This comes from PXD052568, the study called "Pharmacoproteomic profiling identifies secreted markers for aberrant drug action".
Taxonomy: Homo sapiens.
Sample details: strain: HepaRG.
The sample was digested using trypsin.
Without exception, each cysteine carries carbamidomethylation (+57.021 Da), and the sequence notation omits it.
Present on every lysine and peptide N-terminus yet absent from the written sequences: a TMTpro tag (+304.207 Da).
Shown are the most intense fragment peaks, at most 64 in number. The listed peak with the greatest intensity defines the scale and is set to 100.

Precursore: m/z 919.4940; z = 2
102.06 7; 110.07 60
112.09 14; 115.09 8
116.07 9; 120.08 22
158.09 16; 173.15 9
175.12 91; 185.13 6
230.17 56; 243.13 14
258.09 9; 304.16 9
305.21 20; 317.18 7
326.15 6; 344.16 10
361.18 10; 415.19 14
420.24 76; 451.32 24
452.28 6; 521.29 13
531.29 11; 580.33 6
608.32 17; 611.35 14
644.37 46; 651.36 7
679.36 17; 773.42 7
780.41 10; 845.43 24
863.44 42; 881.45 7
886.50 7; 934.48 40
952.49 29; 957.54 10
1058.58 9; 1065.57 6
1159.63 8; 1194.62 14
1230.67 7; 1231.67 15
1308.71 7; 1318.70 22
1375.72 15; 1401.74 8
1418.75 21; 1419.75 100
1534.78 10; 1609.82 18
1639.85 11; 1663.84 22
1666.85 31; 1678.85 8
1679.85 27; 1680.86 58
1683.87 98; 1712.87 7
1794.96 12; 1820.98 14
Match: DTSATTALELVAGER, 99%
Formula: C71[13C]7H133N19[15N]2O29; Theoretical neutral mass: 1836.9754 Da; Precursor error: -1.0 ppm; Intensity explained: 45%; Backbone bonds with an ion: 13 of 14; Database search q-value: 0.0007
Ion assignments:
  102.06 imm(E)
  112.09 imm(R-NH3)
  158.09 y1-NH3
  175.12 y1
  243.13 int(LE)
  304.16 y2
  305.21 whole tag
  344.16 y3-NH3
  361.18 y3
  415.19 y4-NH3
  420.24 b1
  521.29 b2
  531.29 y5
  608.32 b3
  644.37 y6
  651.36 a4
  679.36 b4
  773.42 y7
  780.41 b5
  863.44 b6-H2O
  881.45 b6
  886.50 y8
  934.48 b7-H2O
  952.49 b7
  957.54 y9
  1058.58 y10
  1065.57 b8
  1159.63 y11
  1194.62 b9
  1230.67 y12
  1418.75 y14